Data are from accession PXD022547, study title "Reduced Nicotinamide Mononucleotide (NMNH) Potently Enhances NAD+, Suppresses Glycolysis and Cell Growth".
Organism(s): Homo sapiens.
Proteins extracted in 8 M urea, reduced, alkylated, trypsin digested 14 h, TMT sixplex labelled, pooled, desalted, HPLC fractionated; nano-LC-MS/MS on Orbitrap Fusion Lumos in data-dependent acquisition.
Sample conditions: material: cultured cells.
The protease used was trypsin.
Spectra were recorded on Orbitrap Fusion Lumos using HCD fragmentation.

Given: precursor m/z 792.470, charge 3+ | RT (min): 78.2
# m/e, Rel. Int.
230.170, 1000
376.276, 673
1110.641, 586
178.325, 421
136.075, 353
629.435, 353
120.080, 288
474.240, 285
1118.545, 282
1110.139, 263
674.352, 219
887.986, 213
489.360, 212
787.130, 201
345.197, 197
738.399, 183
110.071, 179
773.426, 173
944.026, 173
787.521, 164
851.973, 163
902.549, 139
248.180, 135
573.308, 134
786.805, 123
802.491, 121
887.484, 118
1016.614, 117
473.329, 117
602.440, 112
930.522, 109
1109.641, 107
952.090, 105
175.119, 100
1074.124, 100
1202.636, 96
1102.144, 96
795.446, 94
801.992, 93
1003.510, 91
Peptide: (+229.16)-DEVTVTEDK(+229.16)INALIK(+229.16) (confidence 0.99)
Modifications: a TMT 6/10/11-plex tag on the N-terminus, a TMT 6/10/11-plex tag on K9 and a TMT 6/10/11-plex tag on K15; Chemical formula: C97[13C]12H186N21[15N]3O33; Calculated mass: 2374.3928 Da; Intensity explained: 58%; Bond coverage: 13 of 14; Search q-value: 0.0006; From protein: Large ribosomal subunit protein P1 (RPLP1, P05386); Protein's organism: Homo sapiens; Neutral mass: 2374.388 Da; Cleavage: one end was not made by the enzyme
Fragment annotation: 376.276 is y1 | 489.360 is y2 | 602.440 is y3 | 787.521 is y5 | 629.435 is y7^2 | 801.992 is y10^2 | 345.197 is b1 | 474.240 is b2 | 573.308 is b3 | 674.352 is b4 | 773.426 is b5 | 1003.510 is b7 | 1118.545 is b8 | 738.399 is b9^2 | 851.973 is b11^2 | 887.484 is b12^2 | 944.026 is b13^2 | 786.805 is precursor-NH3^3 | 230.170 is intact tag | 802.491 is y10^2 isotope | 887.986 is b12^2 isotope